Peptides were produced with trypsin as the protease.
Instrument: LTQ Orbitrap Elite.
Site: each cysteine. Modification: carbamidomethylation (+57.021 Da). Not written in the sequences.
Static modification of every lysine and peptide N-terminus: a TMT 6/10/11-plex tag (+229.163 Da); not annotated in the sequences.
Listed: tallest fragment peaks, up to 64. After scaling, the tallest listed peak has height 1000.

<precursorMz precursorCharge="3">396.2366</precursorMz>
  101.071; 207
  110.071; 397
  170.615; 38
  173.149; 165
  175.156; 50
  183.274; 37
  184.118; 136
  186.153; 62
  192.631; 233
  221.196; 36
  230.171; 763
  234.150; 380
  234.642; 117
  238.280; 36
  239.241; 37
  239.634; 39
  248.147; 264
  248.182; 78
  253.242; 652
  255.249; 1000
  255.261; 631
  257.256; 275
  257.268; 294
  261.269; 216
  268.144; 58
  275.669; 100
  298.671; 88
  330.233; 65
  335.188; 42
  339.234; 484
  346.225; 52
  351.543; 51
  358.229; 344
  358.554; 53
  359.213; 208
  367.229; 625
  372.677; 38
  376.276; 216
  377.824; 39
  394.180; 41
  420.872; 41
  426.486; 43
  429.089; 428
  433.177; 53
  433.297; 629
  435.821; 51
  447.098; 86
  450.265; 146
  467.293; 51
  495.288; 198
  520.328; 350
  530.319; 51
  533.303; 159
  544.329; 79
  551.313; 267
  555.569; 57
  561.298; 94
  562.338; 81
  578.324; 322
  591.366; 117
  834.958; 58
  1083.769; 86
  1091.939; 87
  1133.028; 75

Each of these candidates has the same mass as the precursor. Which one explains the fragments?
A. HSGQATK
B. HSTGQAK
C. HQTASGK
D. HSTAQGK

C, HQTASGK.

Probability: 99%
Peak annotations:
imm. Q 101.071
imm. H 110.071
b1++ 184.118
cleaved tag 230.171
b2-NH3++ 239.634
b2++ 248.147
b3++ 298.671
a1 339.234
b1 367.229
y1 376.276
y2 433.297
a2 467.293
b2 495.288
y3 520.328
b3-H2O 578.324
y4 591.366